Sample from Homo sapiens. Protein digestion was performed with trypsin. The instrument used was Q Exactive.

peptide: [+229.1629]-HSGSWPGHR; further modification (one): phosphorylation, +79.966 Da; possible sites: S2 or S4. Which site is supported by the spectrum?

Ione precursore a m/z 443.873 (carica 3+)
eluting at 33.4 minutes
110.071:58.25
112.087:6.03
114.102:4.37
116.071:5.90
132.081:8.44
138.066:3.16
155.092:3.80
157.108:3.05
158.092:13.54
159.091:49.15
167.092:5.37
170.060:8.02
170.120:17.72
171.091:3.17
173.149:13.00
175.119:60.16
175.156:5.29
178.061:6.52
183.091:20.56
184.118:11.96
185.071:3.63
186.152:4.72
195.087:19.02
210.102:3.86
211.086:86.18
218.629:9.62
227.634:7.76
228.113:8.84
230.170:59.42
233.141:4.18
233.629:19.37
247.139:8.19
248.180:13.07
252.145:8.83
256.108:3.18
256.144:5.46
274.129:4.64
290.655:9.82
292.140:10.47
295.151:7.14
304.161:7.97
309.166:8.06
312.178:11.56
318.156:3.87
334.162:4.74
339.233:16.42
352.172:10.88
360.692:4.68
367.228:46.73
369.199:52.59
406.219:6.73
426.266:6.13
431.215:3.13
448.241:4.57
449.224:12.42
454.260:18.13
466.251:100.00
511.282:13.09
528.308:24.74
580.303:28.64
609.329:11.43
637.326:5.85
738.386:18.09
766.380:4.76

The modification sits at S4, so the peptide is [+229.1629]-HSGS[+79.9663]WPGHR. Looking at b_2++ at 227.634, b_2 at 454.260 and b_3 at 511.282, the match is with S4, not with S2.

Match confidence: high, 99%
Ions assigned:
m/z 466.251: y_4
m/z 175.119: y_1
m/z 230.170: whole tag
m/z 110.071: imm(H)
m/z 369.199: y_3
m/z 159.091: imm(W)
m/z 367.228: b_1
m/z 580.303: b_4-H3PO4
m/z 233.629: y_4++
m/z 195.087: GH internal
m/z 454.260: b_2
m/z 339.233: a_1
m/z 158.092: y_1-NH3
m/z 511.282: b_3
m/z 449.224: y_4-NH3
m/z 184.118: b_1++
m/z 312.178: y_2
m/z 352.172: y_3-NH3
m/z 292.140: PGH internal
m/z 290.655: b_4-H3PO4++
m/z 218.629: b_2-H2O++
m/z 247.139: b_3-H2O++
m/z 227.634: b_2++
m/z 295.151: y_2-NH3
m/z 426.266: a_2
m/z 112.087: imm(R-NH3)
m/z 256.144: b_3++
m/z 167.092: GH-CO internal
m/z 766.380: b_5-H3PO4
m/z 448.241: y_4-H2O
m/z 318.156: y_5-NH3++
m/z 157.108: y_1-H2O